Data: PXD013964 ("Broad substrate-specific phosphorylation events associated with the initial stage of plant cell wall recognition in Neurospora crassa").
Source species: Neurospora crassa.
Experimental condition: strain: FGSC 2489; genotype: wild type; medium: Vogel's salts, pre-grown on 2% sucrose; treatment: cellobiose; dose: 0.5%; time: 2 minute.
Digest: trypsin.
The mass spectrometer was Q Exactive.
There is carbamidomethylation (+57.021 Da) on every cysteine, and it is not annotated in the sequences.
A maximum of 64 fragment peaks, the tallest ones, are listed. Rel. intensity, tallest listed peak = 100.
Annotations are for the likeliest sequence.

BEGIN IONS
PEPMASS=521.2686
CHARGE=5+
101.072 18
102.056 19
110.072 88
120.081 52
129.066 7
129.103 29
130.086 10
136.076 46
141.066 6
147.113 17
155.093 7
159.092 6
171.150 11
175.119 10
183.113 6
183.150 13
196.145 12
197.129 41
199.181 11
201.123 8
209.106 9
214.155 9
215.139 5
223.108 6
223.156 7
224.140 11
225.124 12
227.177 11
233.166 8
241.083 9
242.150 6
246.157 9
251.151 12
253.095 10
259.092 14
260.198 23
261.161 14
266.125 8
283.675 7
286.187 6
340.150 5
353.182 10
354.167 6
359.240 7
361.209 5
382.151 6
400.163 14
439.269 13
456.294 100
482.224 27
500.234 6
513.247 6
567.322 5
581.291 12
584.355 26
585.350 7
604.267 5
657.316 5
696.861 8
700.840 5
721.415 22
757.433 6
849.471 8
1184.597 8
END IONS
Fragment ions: 246.157: y2 +GR[+14.0157]; 359.240: y3 +L; 456.294: y4 +P; 584.355: y5 +Q; 721.415: y6 +H; 361.209: y6^2+; 849.471: y7 +Q; 696.861: y12^2+; 242.150: b2 +QL; 500.234: b4 +EE; 439.269: y4-NH3; 567.322: y5-NH3; 224.140: b2-H2O; 225.124: b2-NH3; 353.182: b3-H2O; 354.167: b3-NH3; 482.224: b4-H2O; 581.291: b5-H2O; 101.072: a1; 214.155: a2; 223.156: int. HL-CO; 241.083: int. EE-H2O; 251.151: int. HL; 253.095: int. DH; 259.092: int. EE; 266.125: int. QH; 400.163: int. FDH; 513.247: int. FDHL; 102.056: imm E; 110.072: imm H; 120.081: imm F; 136.076: imm Y
Match: QLEEVVFDHLHATAYQHQPLGR[+14.0157]
Confidence in the match: 30%
Other contenders: another sequence or form, 70%
Measured neutral mass: 2601.307 Da